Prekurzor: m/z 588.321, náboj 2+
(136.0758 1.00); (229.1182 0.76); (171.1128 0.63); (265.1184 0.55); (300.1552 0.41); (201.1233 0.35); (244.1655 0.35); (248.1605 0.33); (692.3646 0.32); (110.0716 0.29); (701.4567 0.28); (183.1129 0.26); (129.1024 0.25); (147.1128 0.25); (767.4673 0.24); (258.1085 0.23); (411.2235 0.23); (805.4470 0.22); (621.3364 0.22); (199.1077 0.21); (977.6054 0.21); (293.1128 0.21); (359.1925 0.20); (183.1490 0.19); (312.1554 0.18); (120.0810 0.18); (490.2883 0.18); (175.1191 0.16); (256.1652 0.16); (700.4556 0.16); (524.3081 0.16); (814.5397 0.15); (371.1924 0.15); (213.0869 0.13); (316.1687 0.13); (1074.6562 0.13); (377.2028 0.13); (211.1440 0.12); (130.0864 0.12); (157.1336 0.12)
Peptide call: LDAALAMLETK, probability 99%
PTMs: none
Formula: C51H90N12O17S
Monoisotopic mass: 1174.6268 Da
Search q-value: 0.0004
Stretches of unproven order: L1-D2, A6-M7
Peak identities:
  147.11 y1+
  248.16 y2+
  377.20 y3+
  490.29 y4+
  692.36 y6+
  805.45 y7+
  229.12 b2+
  300.16 b3+
  371.19 b4+
  129.10 y1-H2O+
  130.09 y1-NH3+
  359.19 y3-H2O+
  201.12 a2+
  256.17 internal AAL
  258.11 internal DAA
  316.17 internal LAM

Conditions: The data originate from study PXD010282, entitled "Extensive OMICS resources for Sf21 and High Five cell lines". Organisms in this study: Spodoptera frugiperda and Trichoplusia ni. Recorded for this sample: strain: Sf21; material: cells; extract: tryptic peptides, high pH reversed-phase prefractionated; method: MaxQuant Andromeda peak list, HCD FTMS. Proteolysis: trypsin. Processing: isotope clusters collapsed and converted to charge 1; other peaks left as measured.